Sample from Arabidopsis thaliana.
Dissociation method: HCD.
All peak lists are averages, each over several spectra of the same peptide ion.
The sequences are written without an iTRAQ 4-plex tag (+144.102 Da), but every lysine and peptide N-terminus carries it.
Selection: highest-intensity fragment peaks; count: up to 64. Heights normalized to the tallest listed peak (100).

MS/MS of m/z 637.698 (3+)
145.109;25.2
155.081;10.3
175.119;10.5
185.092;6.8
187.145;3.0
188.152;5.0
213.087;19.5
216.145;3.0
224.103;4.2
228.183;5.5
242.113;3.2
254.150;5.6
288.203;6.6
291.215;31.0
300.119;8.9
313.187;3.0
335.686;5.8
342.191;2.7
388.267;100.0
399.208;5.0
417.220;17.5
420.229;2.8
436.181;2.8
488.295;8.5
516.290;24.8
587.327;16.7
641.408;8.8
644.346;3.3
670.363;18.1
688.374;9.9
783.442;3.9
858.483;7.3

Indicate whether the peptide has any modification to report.
No, there is none to report.

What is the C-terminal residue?
K = lysine.

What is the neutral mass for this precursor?
In daltons, 1910.072, from (m/z − 1.00728) × 3.

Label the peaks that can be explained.
| m/z | ion |
|---|---|
| 388.27 | y2 |
| 291.22 | y1 |
| 145.11 | cleaved tag |
| 516.29 | b5 |
| 213.09 | int(PD) |
| 670.36 | b7-H2O |
| 417.22 | b4 |
| 587.33 | b6 |
| 155.08 | int(PG) |
| 688.37 | b7 |
| 300.12 | int(PDS) |
| 641.41 | y5 |
| 488.30 | a5 |
| 858.48 | b9 |
| 185.09 | int(SP) |
| 254.15 | int(PGV) |
| 188.15 | a1 |
| 399.21 | b4-H2O |
| 224.10 | int(SPG-H2O) |
| 783.44 | b8-H2O |
| 242.11 | int(SPG) |
| 216.15 | b1 |
| 342.19 | b3-H2O |

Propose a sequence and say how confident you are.
AGSGVATLGLPDSPGVPK (99%)

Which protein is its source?
Glutamate-1-semialdehyde 2,1-aminomutase 1, chloroplastic (GSA1, P42799), residues 202 to 219; number of other genes with the same peptide: 1.

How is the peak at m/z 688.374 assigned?
At m/z 688.374 the ion is b7, which denotes the first 7 residues (AGSGVAT), charge 1+.

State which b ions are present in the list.
b1, b4, b5, b6, b7 and b9.